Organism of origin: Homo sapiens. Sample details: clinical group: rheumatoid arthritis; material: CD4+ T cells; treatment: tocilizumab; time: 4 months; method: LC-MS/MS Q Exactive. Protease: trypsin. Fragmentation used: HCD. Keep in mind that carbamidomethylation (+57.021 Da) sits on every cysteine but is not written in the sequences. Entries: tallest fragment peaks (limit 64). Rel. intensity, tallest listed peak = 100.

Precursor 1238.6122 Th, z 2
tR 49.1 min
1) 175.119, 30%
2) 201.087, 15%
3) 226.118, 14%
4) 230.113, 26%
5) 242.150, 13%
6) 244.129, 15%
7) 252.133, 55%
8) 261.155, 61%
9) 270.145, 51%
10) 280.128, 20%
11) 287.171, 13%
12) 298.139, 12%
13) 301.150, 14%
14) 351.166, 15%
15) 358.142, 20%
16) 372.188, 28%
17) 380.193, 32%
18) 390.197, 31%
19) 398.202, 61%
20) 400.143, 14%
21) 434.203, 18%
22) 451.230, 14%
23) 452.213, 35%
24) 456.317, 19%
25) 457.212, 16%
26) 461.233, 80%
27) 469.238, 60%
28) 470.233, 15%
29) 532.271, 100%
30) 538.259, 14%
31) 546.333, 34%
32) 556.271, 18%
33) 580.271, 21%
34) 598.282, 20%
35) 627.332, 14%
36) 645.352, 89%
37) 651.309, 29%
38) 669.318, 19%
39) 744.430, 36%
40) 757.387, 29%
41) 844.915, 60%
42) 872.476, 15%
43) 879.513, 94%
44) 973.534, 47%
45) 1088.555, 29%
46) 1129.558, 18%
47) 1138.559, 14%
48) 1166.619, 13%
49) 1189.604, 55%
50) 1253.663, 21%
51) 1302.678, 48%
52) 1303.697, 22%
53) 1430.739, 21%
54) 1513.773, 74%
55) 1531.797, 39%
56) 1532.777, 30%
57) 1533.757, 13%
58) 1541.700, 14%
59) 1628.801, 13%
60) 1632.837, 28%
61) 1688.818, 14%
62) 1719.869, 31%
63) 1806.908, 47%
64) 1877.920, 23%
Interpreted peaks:
261.155  y2 +NK
390.197  y3 +E
461.233  y4 +A
532.271  y5 +A
645.352  y6 +L
744.430  y7 +V
872.476  y8 +Q
973.534  y9 +T
1088.555  y10 +D
1189.604  y11 +T
1302.678  y12 +L
1430.739  y13 +Q
1531.797  y14 +T
1632.837  y15 +T
1719.869  y16 +S
1806.908  y17 +S
1877.920  y18 +A
201.087  b2 +EA
298.139  b3 +P
598.282  b6 +ATQ
669.318  b7 +A
244.129  y2-NH3
372.188  y3-H2O
1513.773  y14-H2O
757.387  y14-H2O^2
1129.558  y22-NH3^2
280.128  b3-H2O
351.166  b4-H2O
452.213  b5-H2O
580.271  b6-H2O
651.309  b7-H2O
270.145  a3
230.113  TQ internal
242.150  QL internal
301.150  ATQ internal
398.202  PATQ internal
469.238  PATQA internal
556.271  PATQAS internal
Suggested sequence: EAPATQASSTTQLTDTQVLAAENK as its M+1 isotope (confidence 90%)
Formula: C102H171N29O42; Monoisotopic mass: 2474.2136 Da; Protein match: Melanoma-associated antigen D2 (MAGED2, Q9UNF1); Precursor neutral mass: 2475.210 Da (M+1 peak); Residues whose order the peaks leave open: E1-A2, A4-Q6, N23-K24